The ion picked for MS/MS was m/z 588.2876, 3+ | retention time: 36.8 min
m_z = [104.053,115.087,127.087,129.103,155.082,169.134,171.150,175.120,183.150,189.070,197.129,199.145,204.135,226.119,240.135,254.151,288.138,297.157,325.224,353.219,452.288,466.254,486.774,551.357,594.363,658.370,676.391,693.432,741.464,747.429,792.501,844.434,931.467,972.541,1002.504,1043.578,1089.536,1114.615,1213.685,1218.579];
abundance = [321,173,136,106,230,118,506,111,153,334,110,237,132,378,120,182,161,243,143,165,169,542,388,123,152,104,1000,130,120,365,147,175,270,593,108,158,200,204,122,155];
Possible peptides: {"MGVASVESASGEAFHVGK": 0.99}
Calculated monoisotopic mass: 1761.8356 Da
Precursor mass error: +3.1 ppm
Intensity explained: 22%
Observed mass: 1761.841 Da
Termini: one end was not made by the enzyme
Ions assigned: imm. M (104.053), y1-18 (129.103), b2 (189.070), y2 (204.135), b3 (288.138), y6 (658.370), y8 (844.434), y9 (931.467), y10 (1002.504), y11 (1089.536), y12 (1218.579)

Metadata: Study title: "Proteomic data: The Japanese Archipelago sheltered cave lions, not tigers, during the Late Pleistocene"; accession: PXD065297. Digestion protease: trypsin. Data were collected with HCD fragmentation on Orbitrap Exploris 480.